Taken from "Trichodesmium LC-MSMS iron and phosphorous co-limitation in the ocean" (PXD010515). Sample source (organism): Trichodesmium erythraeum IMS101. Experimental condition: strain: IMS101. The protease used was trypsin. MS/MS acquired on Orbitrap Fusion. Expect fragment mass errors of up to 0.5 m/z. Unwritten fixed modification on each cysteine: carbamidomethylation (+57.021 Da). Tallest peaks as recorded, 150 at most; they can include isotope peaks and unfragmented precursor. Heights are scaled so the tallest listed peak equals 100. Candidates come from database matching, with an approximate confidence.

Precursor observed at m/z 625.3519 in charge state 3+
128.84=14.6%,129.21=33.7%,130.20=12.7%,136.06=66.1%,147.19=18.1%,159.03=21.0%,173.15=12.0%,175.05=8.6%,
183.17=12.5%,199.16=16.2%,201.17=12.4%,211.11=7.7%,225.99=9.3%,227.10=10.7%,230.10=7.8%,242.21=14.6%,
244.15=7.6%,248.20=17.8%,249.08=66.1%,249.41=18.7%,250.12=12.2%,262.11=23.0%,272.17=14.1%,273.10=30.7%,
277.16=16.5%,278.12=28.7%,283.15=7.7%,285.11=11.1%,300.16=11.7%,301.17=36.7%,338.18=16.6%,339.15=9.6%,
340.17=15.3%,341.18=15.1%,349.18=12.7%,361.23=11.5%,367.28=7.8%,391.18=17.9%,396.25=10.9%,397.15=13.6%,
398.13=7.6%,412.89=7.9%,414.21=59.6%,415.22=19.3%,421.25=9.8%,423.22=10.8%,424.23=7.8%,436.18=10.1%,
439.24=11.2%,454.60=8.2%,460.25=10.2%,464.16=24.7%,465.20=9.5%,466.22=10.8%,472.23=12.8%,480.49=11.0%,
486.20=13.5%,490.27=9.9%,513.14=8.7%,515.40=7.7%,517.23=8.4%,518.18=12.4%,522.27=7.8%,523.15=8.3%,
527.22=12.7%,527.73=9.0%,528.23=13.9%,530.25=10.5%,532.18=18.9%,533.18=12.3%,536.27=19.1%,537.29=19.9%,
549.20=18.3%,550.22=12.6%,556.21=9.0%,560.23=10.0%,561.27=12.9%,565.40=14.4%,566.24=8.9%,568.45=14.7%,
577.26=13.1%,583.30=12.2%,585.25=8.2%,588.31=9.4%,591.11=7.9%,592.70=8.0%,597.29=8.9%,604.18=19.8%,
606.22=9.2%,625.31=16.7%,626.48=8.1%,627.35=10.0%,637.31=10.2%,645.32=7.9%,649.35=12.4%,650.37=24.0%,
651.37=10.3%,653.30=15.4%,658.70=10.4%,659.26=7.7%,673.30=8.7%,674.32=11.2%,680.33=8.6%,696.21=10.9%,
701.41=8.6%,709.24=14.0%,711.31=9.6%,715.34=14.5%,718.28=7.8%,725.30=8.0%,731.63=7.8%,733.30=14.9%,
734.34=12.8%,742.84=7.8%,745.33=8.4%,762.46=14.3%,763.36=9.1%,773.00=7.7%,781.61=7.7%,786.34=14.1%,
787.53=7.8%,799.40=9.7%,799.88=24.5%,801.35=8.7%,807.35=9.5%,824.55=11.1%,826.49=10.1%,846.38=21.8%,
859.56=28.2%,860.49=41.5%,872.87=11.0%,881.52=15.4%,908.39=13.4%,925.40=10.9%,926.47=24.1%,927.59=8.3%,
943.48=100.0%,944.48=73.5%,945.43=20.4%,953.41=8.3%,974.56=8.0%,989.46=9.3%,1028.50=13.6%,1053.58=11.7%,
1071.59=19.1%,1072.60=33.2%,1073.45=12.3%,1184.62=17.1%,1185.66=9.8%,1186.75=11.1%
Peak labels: y1+ +K = 147.19 | y2+ +T = 248.20 | y3+ +L = 361.23 | y4+ +E = 490.27 | y5+ +N = 604.18 | y6+ +E = 733.30 | y6++ = 367.28 | y7+ +I = 846.38 | y8+ +P = 943.48 | y9+ +K = 1071.59 | y9++ = 536.27 | y10+ +I = 1184.62 | y10++ = 592.70 | y11++ +L = 649.35 | y12++ +W = 742.84 | y13++ +N = 799.40 | b2+ +LY = 277.16 | b3+ +N = 391.18 | b4+ +W = 577.26 | b7++ +LIK = 466.22 | b8+ +P = 1028.50 | y1-H2O+ = 129.21 | y2-H2O+ = 230.10 | a2+ = 249.08 | y8++ or y4-H2O+ = 472.23 | imm Y = 136.06 | imm W = 159.03 | y8+ 13C = 944.48 | y10+ 13C = 1185.66
What it could be:
  LYNWLIKPIENELTK 99%
Modified residues: none | Chemical formula: C89H140N20O24